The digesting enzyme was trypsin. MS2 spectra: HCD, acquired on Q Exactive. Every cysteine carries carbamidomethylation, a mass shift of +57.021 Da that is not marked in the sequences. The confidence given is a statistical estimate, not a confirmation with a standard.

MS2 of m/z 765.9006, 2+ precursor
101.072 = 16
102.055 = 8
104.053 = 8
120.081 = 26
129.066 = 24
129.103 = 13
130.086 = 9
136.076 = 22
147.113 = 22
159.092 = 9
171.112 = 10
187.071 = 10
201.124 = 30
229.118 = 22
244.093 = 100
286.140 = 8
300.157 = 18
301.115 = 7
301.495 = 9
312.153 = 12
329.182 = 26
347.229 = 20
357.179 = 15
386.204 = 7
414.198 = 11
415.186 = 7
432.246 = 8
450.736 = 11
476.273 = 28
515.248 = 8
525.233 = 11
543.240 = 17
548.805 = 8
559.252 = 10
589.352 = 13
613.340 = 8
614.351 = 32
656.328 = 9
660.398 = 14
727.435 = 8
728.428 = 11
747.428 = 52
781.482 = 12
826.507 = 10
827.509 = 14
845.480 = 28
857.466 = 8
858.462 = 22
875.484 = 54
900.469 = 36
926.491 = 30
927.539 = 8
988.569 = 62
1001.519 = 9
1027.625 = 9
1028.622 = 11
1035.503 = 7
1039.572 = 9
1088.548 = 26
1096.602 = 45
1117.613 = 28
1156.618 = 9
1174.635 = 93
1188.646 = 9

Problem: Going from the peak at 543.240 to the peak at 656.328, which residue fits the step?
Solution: Gap: 113.088 | Match: leucine or isoleucine (L/I) | Residue mass: 113.084

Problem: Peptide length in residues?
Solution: It contains 15 residues.

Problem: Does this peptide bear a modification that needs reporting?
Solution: No, there is none to report.

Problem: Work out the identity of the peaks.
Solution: 147.113 y1 | 347.229 y3 | 476.273 y4 | 589.352 y5 | 660.398 y6 | 747.428 y7 | 875.484 y8 | 988.569 y9 | 1117.613 y10 | 1174.635 y11 | 129.066 b2 | 244.093 b3 | 357.179 b4 | 414.198 b5 | 543.240 b6 | 656.328 b7 | 129.103 y1-H2O | 130.086 y1-NH3 | 857.466 y8-H2O | 858.462 y8-NH3 | 1156.618 y11-H2O | 525.233 b6-H2O | 101.072 a2 | 329.182 a4 | 386.204 a5 | 515.248 a6 | 171.112 internal-LG | 187.071 internal-AD | 201.124 internal-SI | 229.118 internal-DL | 286.140 internal-DLG | 300.157 internal-ADL | 415.186 internal-DLGE | 102.055 imm(E)

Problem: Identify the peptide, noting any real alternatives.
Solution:
1. GADLGELQSAIESIK [0.99]

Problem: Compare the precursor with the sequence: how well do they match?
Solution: The expected m/z is 765.9041, making the error -4.6 ppm.

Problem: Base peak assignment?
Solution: m/z 244.093 represents b3, namely the first 3 residues (GAD), charge 1+.